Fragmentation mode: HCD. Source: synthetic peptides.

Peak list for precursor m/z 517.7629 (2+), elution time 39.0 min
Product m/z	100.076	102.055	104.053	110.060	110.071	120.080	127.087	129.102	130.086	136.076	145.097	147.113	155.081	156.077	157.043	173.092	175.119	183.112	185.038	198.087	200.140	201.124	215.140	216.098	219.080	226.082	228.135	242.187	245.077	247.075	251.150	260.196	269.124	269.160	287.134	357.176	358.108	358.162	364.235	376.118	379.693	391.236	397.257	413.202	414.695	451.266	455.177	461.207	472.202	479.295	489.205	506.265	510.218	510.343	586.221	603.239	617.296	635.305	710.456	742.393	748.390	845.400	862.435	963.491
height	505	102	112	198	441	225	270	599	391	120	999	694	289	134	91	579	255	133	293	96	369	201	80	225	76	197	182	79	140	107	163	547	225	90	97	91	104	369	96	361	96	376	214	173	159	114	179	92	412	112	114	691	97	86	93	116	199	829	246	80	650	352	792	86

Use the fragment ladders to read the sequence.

From precursor m/z 517.7629 and charge 2+, the neutral mass comes to 1033.511 Da.

y series from the C-terminal end, starting value H2O + H+ (19.018):
y1 147.113: +128.095 = K
y2 260.196: +113.083 = L/I
y3 391.236: +131.040 = M
y4 506.265: +115.029 = D
y5 635.305: +129.040 = E
y6 748.390: +113.085 = L/I
y7 862.435: +114.045 = N
y8 963.491: +101.056 = T
Gap between the last y ion and the whole peptide (MH+): 71.03 = A

b ions: N-terminus first, starting mass one proton (1.007):
b2 173.092: +172.085 = perhaps A + T (order unknown)
b3 287.134: +114.042 = N

Assigned peptide ATNLEDMLK, theoretical mass 1033.511 Da. The mass differences alone cannot distinguish L from I.

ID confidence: 99%
Peak annotations: 145.097 (a2), 635.305 (y5), 862.435 (y7), 147.113 (y1), 506.265 (y4), 748.390 (y6), 129.102 (y1-H2O), 173.092 (b2), 260.196 (y2), 472.202 (internal NLED), 130.086 (y1-NH3), 391.236 (y3), 200.140 (internal NL-CO), 358.162 (internal LED), 376.118 (internal EDM), 845.400 (y7-NH3), 155.081 (b2-H2O), 216.098 (internal TN), 269.124 (b3-H2O), 617.296 (y5-H2O), 228.135 (internal NL), 245.077 (internal ED), 104.053 (M immonium), 247.075 (internal DM), 358.108 (internal EDM-H2O), 102.055 (E immonium), 287.134 (b3), 198.087 (internal TN-H2O), 357.176 (internal NLE), 963.491 (y8), 242.187 (y2-H2O), 219.080 (internal DM-CO)